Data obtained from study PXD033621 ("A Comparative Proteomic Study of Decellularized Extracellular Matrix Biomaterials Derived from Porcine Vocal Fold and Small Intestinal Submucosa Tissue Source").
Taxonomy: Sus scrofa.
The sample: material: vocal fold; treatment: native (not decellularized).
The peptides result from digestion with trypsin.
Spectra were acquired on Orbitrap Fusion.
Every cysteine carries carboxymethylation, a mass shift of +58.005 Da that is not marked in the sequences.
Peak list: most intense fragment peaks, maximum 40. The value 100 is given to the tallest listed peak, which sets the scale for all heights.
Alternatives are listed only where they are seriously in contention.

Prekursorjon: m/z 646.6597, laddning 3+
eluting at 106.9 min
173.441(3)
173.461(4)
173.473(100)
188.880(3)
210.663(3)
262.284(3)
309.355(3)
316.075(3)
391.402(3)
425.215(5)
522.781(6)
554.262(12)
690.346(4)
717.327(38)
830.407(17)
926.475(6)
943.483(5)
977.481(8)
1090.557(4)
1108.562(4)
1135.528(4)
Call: EAKDVFLGTFLYEYSR [90%]
Precursor error: +0.1 ppm; Explained intensity: 43%; Bond coverage: 7 of 15; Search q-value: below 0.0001; Observed mass: 1936.957 Da; Residues the ladder does not order: E1-F6, G8-T9, Y14-R16
Ion assignments:
m/z 425.22: y3
m/z 554.26: y4
m/z 690.35: b6
m/z 717.33: y5
m/z 830.41: y6
m/z 943.48: b9-H2O
m/z 977.48: y7
m/z 1090.56: b10-H2O
m/z 1108.56: b10
m/z 1135.53: y9